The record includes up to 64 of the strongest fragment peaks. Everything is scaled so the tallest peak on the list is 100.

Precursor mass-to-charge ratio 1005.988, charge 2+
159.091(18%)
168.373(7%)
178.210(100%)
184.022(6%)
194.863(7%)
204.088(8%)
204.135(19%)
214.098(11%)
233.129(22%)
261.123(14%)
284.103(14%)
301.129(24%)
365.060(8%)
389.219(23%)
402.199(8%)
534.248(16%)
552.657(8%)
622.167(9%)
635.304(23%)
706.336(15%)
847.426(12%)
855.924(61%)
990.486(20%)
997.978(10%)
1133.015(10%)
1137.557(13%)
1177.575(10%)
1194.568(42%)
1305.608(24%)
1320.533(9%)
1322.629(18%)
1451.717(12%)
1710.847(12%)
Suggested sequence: WNPYKQGFGNIATNTDGK, probability 99%
Monoisotopic mass: 2009.9595 Da
Intensity explained: 65%
Bond coverage: 9 of 17
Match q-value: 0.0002
Residues whose order the peaks leave open: W1-N2, P3-K5, G9-I11, N14-D16, G17-K18
Fragment annotation: 159.091 [imm W] | 204.135 [y2] | 233.129 [int(PY-CO)] | 261.123 [int(PY)] | 284.103 [b2-NH3] | 301.129 [b2] | 389.219 [int(PYK)] | 402.199 [y4-H2O] | 534.248 [y5] | 635.304 [y6] | 706.336 [y7] | 847.426 [y16-NH3++] | 855.924 [y16++] | 990.486 [y10] | 1137.557 [y11] | 1194.568 [y12] | 1305.608 [y13-NH3] | 1322.629 [y13] | 1710.847 [y16]

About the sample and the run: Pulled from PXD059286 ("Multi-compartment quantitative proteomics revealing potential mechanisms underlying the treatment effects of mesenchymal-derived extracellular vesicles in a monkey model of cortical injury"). This sample is of Macaca mulatta origin. Protein cleavage by trypsin. Instrument: Orbitrap Fusion Lumos, HCD.